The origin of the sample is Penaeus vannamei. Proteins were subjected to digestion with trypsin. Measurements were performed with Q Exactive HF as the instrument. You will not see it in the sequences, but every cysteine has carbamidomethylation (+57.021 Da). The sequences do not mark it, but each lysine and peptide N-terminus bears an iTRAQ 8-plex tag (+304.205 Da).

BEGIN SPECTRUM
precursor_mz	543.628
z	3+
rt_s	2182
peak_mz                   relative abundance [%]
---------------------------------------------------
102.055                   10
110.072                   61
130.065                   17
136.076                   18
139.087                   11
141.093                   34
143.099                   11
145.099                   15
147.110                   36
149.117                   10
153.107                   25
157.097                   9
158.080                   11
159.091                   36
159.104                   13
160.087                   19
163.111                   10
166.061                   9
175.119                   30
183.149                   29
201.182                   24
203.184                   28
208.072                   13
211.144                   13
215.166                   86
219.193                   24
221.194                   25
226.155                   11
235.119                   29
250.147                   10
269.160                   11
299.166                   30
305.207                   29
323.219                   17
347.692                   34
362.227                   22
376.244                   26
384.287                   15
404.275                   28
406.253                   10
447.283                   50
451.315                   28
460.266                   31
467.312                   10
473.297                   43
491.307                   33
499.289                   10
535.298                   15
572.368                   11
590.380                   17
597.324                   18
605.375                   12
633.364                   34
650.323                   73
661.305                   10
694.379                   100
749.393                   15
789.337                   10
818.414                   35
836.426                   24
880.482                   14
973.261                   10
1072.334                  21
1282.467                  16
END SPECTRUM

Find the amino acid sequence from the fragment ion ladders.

Precursor neutral mass is 1627.862 Da (m/z 543.628, charge state 3+).

y series, reading in from the C-terminus, initial value water plus a proton (19.018):
y1 175.119: +156.101 = R
y3 460.266: +285.147 = a gap consistent with E + R, or V + W
y4 597.324: +137.058 = H
y5 694.379: +97.055 = P
y7 880.482: +186.103 = a gap consistent with S + V
Gap from the last y ion to MH+: 748.39 = a gap (residues unknown)

Beginning at a proton (1.007), read the b ions from the N-terminus:
b1 406.253: +405.246 = T with the terminal +304.21
b2 535.298: +129.045 = E
b3 650.323: +115.025 = D
b4 749.393: +99.070 = V
b5 836.426: +87.033 = S

Given the precursor mass, the b ion at 836.426 and the y ion at 694.379 break bonds that are 99.07 apart: V

From these steps alone: TEDVSVPH<gap 285.147>R.

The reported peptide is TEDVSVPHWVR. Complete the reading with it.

WV weighs 285.148, for the gap of 285.147.
Calculated mass 1627.863 Da; observed 1627.862 Da.

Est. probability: 99%
Ion assignments: 175.119 = y1 +R | 460.266 = y3 +WV | 597.324 = y4 +H | 299.166 = y4++ | 694.379 = y5 +P | 347.692 = y5++ | 880.482 = y7 +SV | 406.253 = b1 +T | 535.298 = b2 +E | 650.323 = b3 +D | 749.393 = b4 +V | 836.426 = b5 +S | 818.414 = b5-H2O | 102.055 = immonium E | 110.072 = immonium H | 159.091 = immonium W